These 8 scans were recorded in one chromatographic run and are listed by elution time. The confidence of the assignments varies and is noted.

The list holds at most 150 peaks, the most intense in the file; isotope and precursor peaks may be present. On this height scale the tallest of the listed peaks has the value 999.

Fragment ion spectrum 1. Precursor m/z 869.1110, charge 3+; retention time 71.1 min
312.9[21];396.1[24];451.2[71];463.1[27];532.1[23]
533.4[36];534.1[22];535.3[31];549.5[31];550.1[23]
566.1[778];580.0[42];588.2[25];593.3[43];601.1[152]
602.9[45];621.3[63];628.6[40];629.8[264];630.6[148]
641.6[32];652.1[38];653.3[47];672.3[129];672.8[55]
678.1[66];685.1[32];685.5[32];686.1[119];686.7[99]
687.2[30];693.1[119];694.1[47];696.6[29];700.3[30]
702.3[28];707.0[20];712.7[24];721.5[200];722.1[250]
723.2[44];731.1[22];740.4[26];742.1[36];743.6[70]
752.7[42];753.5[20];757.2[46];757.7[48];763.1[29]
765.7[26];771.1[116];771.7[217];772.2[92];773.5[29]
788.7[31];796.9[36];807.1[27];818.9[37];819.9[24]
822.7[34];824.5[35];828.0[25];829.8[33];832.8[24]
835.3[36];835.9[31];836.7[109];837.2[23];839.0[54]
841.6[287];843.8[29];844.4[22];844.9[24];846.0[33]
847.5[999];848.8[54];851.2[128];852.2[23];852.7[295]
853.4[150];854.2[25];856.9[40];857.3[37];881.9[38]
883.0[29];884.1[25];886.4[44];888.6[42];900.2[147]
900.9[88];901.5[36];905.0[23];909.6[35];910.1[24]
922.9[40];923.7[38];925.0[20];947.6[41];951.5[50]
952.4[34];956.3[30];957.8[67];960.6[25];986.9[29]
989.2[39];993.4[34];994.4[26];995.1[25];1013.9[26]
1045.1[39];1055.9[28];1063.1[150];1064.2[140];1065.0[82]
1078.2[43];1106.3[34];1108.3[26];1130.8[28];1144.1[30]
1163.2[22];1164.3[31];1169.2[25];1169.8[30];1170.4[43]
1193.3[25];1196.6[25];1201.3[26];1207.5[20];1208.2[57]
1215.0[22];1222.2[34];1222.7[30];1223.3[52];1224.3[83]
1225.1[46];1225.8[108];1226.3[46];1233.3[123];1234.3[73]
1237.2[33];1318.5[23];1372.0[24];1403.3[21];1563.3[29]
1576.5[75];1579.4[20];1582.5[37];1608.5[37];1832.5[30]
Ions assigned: [(852.7, "b14²⁺"), (629.8, "b10²⁺"), (722.1, "b12²⁺"), (771.7, "b13²⁺"), (601.1, "b9²⁺"), (1063.1, "y7"), (900.2, "y6"), (851.2, "a6"), (1233.3, "y9"), (686.1, "b11²⁺"), (693.1, "b4"), (1234.3, "y9 iso1"), (694.1, "b4 iso1"), (742.1, "y4"), (685.1, "y3"), (1201.3, "b9"), (550.1, "a3")]
Shortlist: {"(+304.21)-TTADEGNAHGIAVYGTGSM(+15.99)K(+304.21) as its M+1 isotope": "99%"}

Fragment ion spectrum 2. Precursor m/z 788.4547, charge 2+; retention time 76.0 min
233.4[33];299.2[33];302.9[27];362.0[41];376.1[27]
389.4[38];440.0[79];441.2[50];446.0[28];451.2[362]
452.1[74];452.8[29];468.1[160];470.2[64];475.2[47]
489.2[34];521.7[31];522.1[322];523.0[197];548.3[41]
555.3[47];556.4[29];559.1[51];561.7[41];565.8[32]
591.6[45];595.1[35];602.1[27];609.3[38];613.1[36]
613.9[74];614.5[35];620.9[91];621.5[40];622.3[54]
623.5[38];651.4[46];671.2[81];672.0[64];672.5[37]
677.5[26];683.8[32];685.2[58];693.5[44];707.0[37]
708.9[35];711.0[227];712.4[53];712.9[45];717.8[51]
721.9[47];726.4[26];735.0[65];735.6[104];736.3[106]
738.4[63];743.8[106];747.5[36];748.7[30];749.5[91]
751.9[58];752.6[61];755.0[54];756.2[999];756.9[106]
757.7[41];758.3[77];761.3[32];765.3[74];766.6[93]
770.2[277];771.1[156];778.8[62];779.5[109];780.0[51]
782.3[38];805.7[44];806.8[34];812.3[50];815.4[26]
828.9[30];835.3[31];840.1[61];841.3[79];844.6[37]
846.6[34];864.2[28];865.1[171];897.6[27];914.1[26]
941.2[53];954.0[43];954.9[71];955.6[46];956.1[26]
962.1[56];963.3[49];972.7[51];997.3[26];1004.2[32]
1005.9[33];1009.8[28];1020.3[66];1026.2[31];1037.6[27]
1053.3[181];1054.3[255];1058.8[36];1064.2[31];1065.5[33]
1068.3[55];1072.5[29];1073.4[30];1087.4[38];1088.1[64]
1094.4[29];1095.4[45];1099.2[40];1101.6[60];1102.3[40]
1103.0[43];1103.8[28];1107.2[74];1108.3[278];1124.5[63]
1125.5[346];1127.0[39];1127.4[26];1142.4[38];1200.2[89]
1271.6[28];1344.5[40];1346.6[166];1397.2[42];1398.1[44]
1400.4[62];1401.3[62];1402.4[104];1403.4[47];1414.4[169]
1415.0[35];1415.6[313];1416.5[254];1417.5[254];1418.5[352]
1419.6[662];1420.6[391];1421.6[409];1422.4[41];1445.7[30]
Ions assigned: [(451.2, "y1"), (522.1, "y2"), (1053.3, "b7"), (468.1, "b1"), (452.1, "y1 iso1"), (1124.5, "b8")]
Shortlist: {"(+304.21)-YSGVENVAK(+304.21) as its M+1 isotope": "80%"}

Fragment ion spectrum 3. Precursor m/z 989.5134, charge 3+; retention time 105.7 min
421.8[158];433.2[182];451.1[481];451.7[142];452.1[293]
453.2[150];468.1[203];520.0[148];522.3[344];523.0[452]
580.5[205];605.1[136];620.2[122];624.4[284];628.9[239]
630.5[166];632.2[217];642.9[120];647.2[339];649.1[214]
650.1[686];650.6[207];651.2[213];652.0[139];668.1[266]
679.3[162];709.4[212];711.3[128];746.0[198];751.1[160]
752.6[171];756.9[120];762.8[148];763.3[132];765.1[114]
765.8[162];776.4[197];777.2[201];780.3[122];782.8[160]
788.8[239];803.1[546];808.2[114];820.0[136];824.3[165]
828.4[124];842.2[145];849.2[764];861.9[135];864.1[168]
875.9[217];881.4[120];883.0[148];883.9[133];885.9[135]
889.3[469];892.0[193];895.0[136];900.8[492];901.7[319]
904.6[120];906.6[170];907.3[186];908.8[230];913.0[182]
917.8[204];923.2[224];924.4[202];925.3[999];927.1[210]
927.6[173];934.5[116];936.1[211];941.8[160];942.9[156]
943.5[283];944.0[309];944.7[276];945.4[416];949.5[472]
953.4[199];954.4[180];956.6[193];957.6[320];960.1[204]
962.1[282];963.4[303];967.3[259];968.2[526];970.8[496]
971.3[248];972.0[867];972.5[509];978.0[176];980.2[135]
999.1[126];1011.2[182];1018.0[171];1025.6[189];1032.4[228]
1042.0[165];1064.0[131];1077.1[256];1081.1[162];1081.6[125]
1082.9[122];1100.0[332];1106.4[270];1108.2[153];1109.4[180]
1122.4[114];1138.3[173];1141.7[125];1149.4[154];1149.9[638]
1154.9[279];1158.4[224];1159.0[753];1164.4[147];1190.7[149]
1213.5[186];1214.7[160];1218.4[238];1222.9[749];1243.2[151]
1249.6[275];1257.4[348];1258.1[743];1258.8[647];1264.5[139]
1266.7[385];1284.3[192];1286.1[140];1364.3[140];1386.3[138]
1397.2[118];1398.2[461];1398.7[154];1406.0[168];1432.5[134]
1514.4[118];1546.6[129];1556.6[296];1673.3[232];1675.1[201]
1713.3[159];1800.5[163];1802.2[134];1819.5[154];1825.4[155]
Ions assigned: [(1222.9, "y19²⁺"), (650.1, "y3"), (803.1, "b5"), (900.8, "b13²⁺"), (451.1, "y1"), (1266.7, "y20²⁺"), (1257.4, "b20²⁺"), (522.3, "y2"), (632.2, "y3-H2O"), (892.0, "y13²⁺ or b13-H2O²⁺"), (433.2, "b1 or y1-H2O"), (520.0, "b2"), (1164.4, "y8"), (1081.6, "y16²⁺ or b7")]
Shortlist: {"(+304.21)-QSGIIDYTTNM(+15.99)QQSVNDVQAK(+304.21) as its M+2 isotope": "90%"}

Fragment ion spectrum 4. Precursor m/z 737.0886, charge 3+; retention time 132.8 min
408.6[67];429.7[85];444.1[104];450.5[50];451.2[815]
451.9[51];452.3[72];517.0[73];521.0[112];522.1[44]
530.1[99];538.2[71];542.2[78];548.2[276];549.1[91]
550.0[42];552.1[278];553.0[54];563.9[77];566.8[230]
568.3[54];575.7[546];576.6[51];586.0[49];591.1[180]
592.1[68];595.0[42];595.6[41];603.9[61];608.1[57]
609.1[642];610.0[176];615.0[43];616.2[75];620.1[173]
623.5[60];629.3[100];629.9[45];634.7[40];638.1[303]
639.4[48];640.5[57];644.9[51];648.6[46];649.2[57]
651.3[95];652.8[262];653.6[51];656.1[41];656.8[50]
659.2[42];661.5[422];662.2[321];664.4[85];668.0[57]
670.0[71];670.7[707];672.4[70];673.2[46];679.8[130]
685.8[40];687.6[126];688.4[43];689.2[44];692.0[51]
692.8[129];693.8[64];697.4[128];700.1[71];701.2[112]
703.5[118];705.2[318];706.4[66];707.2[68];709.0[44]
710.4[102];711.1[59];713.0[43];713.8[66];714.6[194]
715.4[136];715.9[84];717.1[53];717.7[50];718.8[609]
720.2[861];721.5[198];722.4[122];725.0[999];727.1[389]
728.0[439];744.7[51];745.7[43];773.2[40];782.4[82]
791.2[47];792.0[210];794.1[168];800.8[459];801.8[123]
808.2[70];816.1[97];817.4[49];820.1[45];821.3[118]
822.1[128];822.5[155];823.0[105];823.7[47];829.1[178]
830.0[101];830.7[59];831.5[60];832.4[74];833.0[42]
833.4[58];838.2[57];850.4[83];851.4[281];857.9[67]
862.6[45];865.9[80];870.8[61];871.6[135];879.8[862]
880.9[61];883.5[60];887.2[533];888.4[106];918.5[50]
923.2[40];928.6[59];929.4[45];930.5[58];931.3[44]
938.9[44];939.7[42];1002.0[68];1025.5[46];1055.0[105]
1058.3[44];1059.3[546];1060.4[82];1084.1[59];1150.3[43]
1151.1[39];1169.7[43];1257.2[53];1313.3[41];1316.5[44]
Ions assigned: [(879.8, "b15²⁺"), (451.2, "y1"), (670.7, "b11-H2O²⁺"), (609.1, "y3"), (1059.3, "b8"), (575.7, "y8²⁺"), (887.2, "b6"), (800.8, "b13²⁺"), (661.5, "y10²⁺"), (727.1, "b12-H2O²⁺ or b4-H2O"), (851.4, "y5"), (552.1, "y2"), (591.1, "y3-H2O"), (829.1, "b14²⁺"), (610.0, "y3 iso1"), (620.1, "b10-H2O²⁺"), (679.8, "b11²⁺"), (697.4, "y11²⁺"), (888.4, "b6 iso1"), (629.3, "b10²⁺"), (530.1, "b8²⁺"), (816.1, "b5"), (1060.4, "b8 iso1"), (616.2, "b3"), (592.1, "y3-H2O iso1"), (553.0, "y2 iso1")]
Shortlist: {"(+304.21)-IVVEAAN(+0.98)GPTTLEGTK(+304.21)": "90%"}

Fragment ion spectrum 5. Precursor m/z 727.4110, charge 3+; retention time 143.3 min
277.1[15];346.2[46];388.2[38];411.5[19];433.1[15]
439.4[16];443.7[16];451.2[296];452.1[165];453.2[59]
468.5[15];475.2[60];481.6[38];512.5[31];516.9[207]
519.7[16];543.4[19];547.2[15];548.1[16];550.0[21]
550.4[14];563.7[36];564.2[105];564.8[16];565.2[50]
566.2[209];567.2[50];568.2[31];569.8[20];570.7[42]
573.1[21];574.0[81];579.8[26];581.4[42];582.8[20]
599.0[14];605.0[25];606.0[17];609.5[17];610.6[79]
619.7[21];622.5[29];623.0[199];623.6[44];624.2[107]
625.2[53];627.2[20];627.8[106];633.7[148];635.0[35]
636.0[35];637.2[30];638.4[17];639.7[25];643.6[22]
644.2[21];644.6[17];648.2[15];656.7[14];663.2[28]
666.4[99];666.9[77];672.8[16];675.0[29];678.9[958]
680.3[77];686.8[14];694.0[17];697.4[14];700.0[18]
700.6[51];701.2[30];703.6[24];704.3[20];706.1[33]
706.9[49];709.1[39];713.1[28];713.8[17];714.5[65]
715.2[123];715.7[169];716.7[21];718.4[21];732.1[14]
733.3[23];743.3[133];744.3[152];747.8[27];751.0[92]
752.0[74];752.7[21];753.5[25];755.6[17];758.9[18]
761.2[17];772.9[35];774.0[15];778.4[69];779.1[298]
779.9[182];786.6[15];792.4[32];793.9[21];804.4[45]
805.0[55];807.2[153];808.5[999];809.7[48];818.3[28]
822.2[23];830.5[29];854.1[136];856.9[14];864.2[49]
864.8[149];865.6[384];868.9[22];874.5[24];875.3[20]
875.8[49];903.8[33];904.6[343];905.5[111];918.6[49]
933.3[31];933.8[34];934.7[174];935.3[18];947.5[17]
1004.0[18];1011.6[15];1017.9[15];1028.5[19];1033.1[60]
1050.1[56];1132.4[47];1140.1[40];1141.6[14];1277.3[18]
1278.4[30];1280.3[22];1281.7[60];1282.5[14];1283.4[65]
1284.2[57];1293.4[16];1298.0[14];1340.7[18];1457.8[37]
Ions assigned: [(678.9, "b10²⁺"), (779.1, "b13²⁺"), (451.2, "y1"), (566.2, "y2"), (623.0, "y3 or b9²⁺"), (807.2, "b14²⁺"), (864.8, "b15²⁺"), (743.3, "b12²⁺"), (715.2, "b11²⁺"), (564.2, "b8-H2O²⁺"), (567.2, "y2 iso1"), (933.3, "b6"), (663.2, "b3"), (822.2, "y6"), (733.3, "y5-H2O")]
Shortlist: {"(+304.21)-DDQNVGVIVLAGAGDK(+304.21) as its M+1 isotope": "85%"}

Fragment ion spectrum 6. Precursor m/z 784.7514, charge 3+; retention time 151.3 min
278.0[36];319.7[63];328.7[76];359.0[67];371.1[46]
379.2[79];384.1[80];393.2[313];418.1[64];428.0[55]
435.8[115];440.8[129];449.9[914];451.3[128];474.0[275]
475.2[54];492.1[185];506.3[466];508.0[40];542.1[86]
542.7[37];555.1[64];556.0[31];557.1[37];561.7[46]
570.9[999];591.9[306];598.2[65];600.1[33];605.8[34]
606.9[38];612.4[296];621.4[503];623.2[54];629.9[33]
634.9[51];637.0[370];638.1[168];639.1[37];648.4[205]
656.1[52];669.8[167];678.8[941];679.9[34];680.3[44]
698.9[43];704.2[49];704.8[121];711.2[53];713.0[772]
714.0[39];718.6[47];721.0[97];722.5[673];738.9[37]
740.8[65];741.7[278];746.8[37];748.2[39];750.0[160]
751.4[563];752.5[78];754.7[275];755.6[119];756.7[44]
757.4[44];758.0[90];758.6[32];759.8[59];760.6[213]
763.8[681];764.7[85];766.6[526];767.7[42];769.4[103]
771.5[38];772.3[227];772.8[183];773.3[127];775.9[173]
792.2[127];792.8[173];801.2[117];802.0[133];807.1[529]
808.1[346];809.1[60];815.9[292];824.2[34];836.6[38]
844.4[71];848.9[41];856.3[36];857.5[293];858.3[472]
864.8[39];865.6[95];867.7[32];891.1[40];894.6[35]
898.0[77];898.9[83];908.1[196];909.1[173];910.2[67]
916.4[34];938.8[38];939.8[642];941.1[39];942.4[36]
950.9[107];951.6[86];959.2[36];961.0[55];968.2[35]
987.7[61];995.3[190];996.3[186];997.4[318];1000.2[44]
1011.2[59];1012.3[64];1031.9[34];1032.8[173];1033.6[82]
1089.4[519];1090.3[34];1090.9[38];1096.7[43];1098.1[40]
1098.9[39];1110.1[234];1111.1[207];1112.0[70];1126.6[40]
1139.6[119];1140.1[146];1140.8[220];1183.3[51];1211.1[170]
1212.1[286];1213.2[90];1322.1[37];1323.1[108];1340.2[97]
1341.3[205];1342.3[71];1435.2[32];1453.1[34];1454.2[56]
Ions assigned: [(570.9, "b7²⁺"), (678.8, "b9²⁺"), (449.9, "b5²⁺"), (722.5, "b10²⁺"), (939.8, "b14²⁺"), (1089.4, "b17²⁺"), (621.4, "b8²⁺"), (858.3, "b13²⁺"), (506.3, "b6²⁺"), (637.0, "y5"), (997.4, "b15²⁺"), (393.2, "b4²⁺"), (1140.8, "b7"), (772.8, "b11²⁺"), (1032.8, "b16²⁺"), (638.1, "y5 iso1"), (669.8, "b9-H2O²⁺"), (898.9, "y16²⁺")]
Shortlist: {"(+304.21)-IHTELIETDSTGLYDALR as its M+1 isotope": "99%"}

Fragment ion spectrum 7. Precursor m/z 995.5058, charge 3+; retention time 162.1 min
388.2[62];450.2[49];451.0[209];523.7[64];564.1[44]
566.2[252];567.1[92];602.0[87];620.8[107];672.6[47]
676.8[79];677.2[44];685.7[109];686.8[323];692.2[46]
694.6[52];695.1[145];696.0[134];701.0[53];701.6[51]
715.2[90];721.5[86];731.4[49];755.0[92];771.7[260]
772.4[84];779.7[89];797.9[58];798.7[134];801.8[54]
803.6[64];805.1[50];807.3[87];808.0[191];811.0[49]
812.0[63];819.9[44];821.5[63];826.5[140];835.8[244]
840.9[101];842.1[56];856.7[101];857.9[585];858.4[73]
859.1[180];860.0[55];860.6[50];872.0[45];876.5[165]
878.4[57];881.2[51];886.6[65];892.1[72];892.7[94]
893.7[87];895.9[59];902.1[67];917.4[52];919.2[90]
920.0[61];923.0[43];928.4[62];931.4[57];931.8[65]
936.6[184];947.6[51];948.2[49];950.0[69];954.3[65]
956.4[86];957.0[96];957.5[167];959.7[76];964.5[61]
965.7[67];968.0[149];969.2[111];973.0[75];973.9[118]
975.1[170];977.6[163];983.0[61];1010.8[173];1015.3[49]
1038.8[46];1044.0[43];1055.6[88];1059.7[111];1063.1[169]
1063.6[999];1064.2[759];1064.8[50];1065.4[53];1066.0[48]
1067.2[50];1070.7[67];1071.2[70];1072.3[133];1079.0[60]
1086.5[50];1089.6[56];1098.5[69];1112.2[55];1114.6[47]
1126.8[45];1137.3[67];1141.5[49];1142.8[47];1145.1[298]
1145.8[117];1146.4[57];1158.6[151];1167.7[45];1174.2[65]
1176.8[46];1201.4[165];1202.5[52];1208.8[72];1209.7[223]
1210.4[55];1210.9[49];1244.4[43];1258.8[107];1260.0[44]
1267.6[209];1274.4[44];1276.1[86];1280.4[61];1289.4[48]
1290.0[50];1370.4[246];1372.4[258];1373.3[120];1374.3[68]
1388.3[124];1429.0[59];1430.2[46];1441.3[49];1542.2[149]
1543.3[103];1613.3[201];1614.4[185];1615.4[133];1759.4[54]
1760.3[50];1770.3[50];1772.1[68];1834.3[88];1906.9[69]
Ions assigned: [(1063.6, "b18²⁺"), (686.8, "b10²⁺"), (1145.1, "b19²⁺ or b8"), (771.7, "b12²⁺"), (1372.4, "b10"), (566.2, "y2"), (1370.4, "y9"), (835.8, "b14²⁺"), (1209.7, "b20²⁺"), (451.0, "y1"), (695.1, "y3"), (1373.3, "b10 iso1"), (685.7, "y9²⁺"), (892.7, "b15²⁺"), (755.0, "b4"), (567.1, "y2 iso1"), (715.2, "b11²⁺"), (807.3, "b13²⁺"), (564.1, "a3")]
Shortlist: {"(+304.21)-EGTYSDTSNIGIAGLENVYEDK(+304.21) as its M+1 isotope": "99%"}

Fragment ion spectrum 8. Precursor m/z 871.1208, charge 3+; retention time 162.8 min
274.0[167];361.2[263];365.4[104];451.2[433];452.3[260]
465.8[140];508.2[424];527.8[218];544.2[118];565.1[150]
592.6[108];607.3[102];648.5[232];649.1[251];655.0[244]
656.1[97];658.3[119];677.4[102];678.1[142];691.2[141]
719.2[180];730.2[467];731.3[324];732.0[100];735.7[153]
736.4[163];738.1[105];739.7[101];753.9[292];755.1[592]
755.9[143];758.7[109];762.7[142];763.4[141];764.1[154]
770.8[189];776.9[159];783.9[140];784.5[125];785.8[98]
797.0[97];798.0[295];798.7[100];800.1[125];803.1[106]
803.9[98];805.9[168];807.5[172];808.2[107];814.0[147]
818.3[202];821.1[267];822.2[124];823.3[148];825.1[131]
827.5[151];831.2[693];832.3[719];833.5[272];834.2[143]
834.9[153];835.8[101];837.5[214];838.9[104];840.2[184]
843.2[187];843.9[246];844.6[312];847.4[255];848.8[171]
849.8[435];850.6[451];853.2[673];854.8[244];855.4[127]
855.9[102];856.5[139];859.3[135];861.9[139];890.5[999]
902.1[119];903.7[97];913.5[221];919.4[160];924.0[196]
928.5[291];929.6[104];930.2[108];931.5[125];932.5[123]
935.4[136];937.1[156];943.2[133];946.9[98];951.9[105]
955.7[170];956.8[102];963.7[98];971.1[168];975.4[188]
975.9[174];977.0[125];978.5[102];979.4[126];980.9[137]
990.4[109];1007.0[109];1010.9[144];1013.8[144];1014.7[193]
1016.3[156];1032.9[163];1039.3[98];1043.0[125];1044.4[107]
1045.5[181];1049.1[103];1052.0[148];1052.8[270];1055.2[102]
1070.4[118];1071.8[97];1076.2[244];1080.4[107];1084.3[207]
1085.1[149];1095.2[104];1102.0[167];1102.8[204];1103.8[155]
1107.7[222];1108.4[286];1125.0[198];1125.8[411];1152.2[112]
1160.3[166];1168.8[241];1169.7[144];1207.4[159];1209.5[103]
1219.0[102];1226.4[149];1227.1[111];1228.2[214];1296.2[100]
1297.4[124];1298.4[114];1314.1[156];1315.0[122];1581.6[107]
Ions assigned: [(832.3, "y7-NH3 or y15-H2O²⁺"), (755.1, "y13²⁺"), (730.2, "b11²⁺ or b4"), (849.8, "y7"), (928.5, "b6"), (361.2, "y3"), (1125.0, "b18²⁺"), (274.0, "y2"), (736.4, "y6"), (783.9, "y14²⁺"), (929.6, "b6 iso1"), (607.3, "y5")]
Shortlist: {"(+304.21)-VNIVTPDGPVYDADIEM(+15.99)VSVR as its M+2 isotope": "98%"}

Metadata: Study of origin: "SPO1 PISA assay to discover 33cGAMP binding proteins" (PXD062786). Source organism: Bacillus phage SPO1. The study asks which proteins in Bacillus phage SPO1-infected cell lysate bind the bacterial immune signal 3′3′-cGAMP, as part of discovering the anti-CBASS protein Acb4. Lysates were incubated with buffer, 3′3′-cGAMP or 3′3′-cGG, heated across a temperature gradient, and the soluble proteins were compared by TMT-multiplexed proteome integral solubility alteration (PISA) proteomics. Recorded for this sample: material: phage-infected cell lysate; extract: soluble protein after heat treatment (PISA); multiplexed conditions: buffer control, 3′3′-cGAMP 200 µM, 3′3′-cGG 200 µM; heat gradient 48–58 °C. The peptides result from digestion with trypsin. Data were collected with CID fragmentation on Orbitrap Eclipse. Fragment masses are of low resolution, good to about 0.5 m/z.